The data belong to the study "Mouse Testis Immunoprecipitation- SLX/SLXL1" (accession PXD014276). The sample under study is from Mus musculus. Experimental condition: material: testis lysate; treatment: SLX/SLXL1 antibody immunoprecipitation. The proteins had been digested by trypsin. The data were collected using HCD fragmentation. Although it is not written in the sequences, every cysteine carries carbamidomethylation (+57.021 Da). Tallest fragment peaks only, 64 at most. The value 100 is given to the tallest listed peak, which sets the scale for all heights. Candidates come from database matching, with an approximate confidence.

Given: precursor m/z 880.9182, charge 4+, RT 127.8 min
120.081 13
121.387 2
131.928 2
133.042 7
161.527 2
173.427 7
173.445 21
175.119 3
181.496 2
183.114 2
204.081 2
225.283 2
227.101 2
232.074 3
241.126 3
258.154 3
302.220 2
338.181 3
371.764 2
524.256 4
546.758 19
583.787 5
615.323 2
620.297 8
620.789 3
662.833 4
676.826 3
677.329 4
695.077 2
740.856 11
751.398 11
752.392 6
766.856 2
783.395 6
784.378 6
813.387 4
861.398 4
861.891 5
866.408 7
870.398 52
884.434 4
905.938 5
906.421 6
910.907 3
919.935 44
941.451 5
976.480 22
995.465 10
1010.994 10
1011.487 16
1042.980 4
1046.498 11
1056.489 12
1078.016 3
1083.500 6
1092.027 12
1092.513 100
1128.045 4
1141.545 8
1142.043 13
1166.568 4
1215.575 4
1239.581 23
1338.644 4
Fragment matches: immonium F at 120.081, immonium C(cam) at 133.042, y1 at 175.119, int(CA-CO) at 204.081, int(PE) at 227.101, int(CA) at 232.074, b2-NH3 at 241.126, b2 at 258.154, y2 at 338.181, y3 at 524.256, y8++ at 546.758, b10++ at 583.787, y9++ at 620.297, b11++ at 676.826, b11++ iso1 at 677.329, b12++ at 740.856, y5 at 751.398, b6 at 783.395, b13++ at 784.378, b15-H2O++ at 861.398, b15-NH3++ at 861.891, y6 at 866.408, b15++ at 870.398, b7 at 884.434, b16++ at 919.935, b8 at 941.451, b17++ at 976.480, y7 at 995.465, b18++ at 1056.489, b19-NH3++ at 1083.500, b19++ at 1092.027, y8 at 1092.513, b20++ at 1141.545, b20++ iso1 at 1142.043, b10 at 1166.568, y9 at 1239.581, y10 at 1338.644
Top candidate: TRPQYHTGPQWQSGDVICAVFPEDNLWYR (prob. 0.99)
Mods: only the fixed ones
Calculated mass: 3519.6419 Da
Explained intensity: 77%
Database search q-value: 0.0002